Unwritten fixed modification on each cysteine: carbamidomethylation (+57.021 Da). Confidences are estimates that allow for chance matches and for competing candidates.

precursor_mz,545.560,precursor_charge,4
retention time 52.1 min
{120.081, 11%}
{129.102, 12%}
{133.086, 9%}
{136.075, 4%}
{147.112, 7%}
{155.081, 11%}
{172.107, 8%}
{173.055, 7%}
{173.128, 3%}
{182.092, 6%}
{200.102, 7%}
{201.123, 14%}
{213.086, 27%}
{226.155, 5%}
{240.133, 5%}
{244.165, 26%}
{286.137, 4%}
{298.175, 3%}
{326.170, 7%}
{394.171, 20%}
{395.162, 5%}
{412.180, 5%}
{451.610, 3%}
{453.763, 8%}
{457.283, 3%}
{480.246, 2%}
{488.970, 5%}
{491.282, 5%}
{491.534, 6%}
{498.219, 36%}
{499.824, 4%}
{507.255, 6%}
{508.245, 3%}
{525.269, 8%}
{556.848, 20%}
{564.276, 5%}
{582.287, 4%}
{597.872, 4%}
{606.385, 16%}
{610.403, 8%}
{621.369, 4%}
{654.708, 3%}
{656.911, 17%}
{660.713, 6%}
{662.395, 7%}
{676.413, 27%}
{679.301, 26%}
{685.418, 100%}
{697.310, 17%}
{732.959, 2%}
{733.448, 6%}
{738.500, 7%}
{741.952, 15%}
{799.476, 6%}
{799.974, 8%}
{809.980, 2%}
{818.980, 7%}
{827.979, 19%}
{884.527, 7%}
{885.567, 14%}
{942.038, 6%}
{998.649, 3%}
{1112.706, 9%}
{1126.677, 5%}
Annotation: immonium F = 120.081 | y1-H2O = 129.102 | y1 = 147.112 | a2 = 172.107 | int GD = 173.055 | int TV-CO = 173.128 | b2-H2O = 182.092 | b2 = 200.102 | int TV = 201.123 | int PD = 213.086 | y2-H2O = 226.155 | y2 = 244.165 | int DIG = 286.137 | int PDI = 326.170 | b4-H2O = 394.171 | b4 = 412.180 | y12+++ = 457.283 | int PDIGD = 498.219 | y8++ = 499.824 | b5-H2O = 507.255 | b5-NH3 = 508.245 | b5 = 525.269 | y9++ = 556.848 | b6-H2O = 564.276 | b6 = 582.287 | y10-NH3++ = 597.872 | y10++ = 606.385 | y5 = 610.403 | y11++ = 656.911 | y18+++ = 660.713 | y12-H2O++ = 676.413 | b7-H2O = 679.301 | y12++ = 685.418 | b7 = 697.310 | y13-H2O++ = 732.959 | y13-NH3++ = 733.448 | y6 = 738.500 | y13++ = 741.952 | y14++ = 799.476 | y14++ iso1 = 799.974 | y15-H2O++ = 818.980 | y15++ = 827.979 | y16++ = 884.527 | y7 = 885.567 | y17++ = 942.038 | y8 = 998.649 | y9 = 1112.706
Interpretation: QAPDIGDLGTVNLFKRPLPK, 99%
Molecular formula: C99H163N27O28; Calculated mass: 2178.2161 Da; Matched intensity: 87%; Measured neutral mass: 2178.211 Da; Residues whose order the peaks leave open: Q1-A2, R16-L18

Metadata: Source organism: Homo sapiens. The protease used was trypsin. Fragmentation by HCD.